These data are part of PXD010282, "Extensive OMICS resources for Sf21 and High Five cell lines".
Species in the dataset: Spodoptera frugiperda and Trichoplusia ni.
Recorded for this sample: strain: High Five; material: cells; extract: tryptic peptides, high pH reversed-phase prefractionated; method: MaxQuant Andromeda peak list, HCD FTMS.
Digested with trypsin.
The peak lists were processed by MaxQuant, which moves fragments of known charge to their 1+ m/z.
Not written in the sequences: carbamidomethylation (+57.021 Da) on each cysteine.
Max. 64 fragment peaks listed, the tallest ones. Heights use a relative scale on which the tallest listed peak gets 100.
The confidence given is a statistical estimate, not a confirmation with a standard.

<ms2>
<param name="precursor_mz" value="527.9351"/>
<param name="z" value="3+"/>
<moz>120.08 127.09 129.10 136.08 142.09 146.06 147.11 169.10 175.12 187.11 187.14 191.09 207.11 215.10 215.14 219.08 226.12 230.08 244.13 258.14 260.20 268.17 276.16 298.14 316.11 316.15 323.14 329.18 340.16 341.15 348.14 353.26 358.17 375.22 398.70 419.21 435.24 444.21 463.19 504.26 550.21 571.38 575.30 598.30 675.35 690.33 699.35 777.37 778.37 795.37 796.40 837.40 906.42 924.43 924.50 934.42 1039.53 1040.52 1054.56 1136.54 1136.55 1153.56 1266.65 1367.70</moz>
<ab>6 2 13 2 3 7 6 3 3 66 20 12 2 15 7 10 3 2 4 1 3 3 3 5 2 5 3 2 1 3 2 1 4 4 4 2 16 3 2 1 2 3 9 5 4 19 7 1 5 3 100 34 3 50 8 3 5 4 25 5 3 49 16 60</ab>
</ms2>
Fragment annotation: 175.12: y(1), 435.24: y(3), 598.30: y(4), 699.35: y(5), 796.40: y(6), 398.70: y(6)^2, 924.50: y(7), 1039.53: y(8), 1153.56: y(9), 1266.65: y(10), 1367.70: y(11), 215.10: b(2), 316.15: b(3), 1136.54: y(9)-17, 675.35: y(11)-18^2, 298.14: b(3)-18, 187.11: a(2), 187.14: internal-TI-28, 215.14: internal-TI, 230.08: internal-ND, 244.13: internal-DK, 329.18: internal-TIN, 358.17: internal-NDK, 444.21: internal-TIND, 136.08: Y immonium
Top candidate: DVTINDKPTYPYR
Confidence: 99%
Elemental formula: C71H108N18O23
Backbone bonds with an ion: 10 of 12
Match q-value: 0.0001
Precursor neutral mass: 1580.783 Da